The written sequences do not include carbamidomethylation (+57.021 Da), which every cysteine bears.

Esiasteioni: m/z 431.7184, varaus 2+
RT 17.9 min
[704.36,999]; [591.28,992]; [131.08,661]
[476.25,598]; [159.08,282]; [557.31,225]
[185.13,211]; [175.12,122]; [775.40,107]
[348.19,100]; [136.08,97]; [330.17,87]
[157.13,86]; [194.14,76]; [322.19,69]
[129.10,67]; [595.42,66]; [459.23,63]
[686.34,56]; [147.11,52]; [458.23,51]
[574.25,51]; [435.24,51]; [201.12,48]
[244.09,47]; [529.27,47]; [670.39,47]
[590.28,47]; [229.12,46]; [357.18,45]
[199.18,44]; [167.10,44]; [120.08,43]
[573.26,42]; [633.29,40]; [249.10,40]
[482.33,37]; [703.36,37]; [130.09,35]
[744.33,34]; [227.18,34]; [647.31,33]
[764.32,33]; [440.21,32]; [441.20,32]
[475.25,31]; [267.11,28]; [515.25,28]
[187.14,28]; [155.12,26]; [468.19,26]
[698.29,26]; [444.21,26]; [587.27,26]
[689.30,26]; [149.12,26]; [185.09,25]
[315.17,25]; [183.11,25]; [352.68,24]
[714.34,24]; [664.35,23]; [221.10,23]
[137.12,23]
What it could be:
1) SALDQYR[+10.0083]: 99%
Mods: a heavy SILAC label on R7; Chemical formula: C30[13C]6H57N7[15N]4O13; Calculated monoisotopic mass: 861.4220 Da; Intensity explained: 69%; Backbone bonds with an ion: 6 of 6; Protein match: Plectin (PLEC, Q15149); Location: 4354-4360; Taxon: Homo sapiens; Precursor neutral mass: 861.422 Da; Stretches of unproven order: none
Annotated peaks:
[704.36,999] "y5"; [591.28,992] "y4"; [131.08,661] "a2"
[476.25,598] "y3"; [159.08,282] "b2"; [557.31,225] "?"
[185.13,211] "y1"; [175.12,122] "?"; [775.40,107] "y6"
[348.19,100] "y2"; [136.08,97] "Y immonium"; [330.17,87] "?"
[157.13,86] "?"; [194.14,76] "?"; [322.19,69] "?"
[129.10,67] "?"; [595.42,66] "?"; [459.23,63] "y3-NH3"
[686.34,56] "y5-H2O"; [147.11,52] "?"; [458.23,51] "?"
[574.25,51] "y4-NH3"; [435.24,51] "?"; [201.12,48] "int LD-CO"
[244.09,47] "int DQ"; [529.27,47] "?"; [670.39,47] "?"
[590.28,47] "?"; [229.12,46] "int LD"; [357.18,45] "int LDQ"
[199.18,44] "?"; [167.10,44] "?"; [120.08,43] "?"
[573.26,42] "y4-H2O"; [633.29,40] "?"; [249.10,40] "?"
[482.33,37] "?"; [703.36,37] "?"; [130.09,35] "?"
[744.33,34] "?"; [227.18,34] "?"; [647.31,33] "?"
[764.32,33] "?"; [440.21,32] "?"; [441.20,32] "?"
[475.25,31] "?"; [267.11,28] "?"; [515.25,28] "b5"
[187.14,28] "?"; [155.12,26] "?"; [468.19,26] "?"
[698.29,26] "?"; [444.21,26] "?"; [587.27,26] "?"
[689.30,26] "?"; [149.12,26] "?"; [185.09,25] "?"
[315.17,25] "?"; [183.11,25] "?"; [352.68,24] "y5^2"
[714.34,24] "?"; [664.35,23] "?"; [221.10,23] "?"
[137.12,23] "?"

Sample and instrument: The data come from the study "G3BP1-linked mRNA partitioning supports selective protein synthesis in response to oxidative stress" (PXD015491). The sample material stems from Homo sapiens. The study asks how the stress granule nucleator G3BP1 partitions mRNAs and proteins under arsenite-induced oxidative stress in prostate cancer PC-3 cells. For proteomics, APEX proximity labelling compared heavy SILAC cells expressing APEX-G3BP1 with light SILAC cells expressing empty APEX vector, with or without arsenite. Biotinylated proteins were pulled down with streptavidin and the light and heavy samples were mixed per run. Protease: trypsin. Instrument: Orbitrap Fusion Lumos, HCD.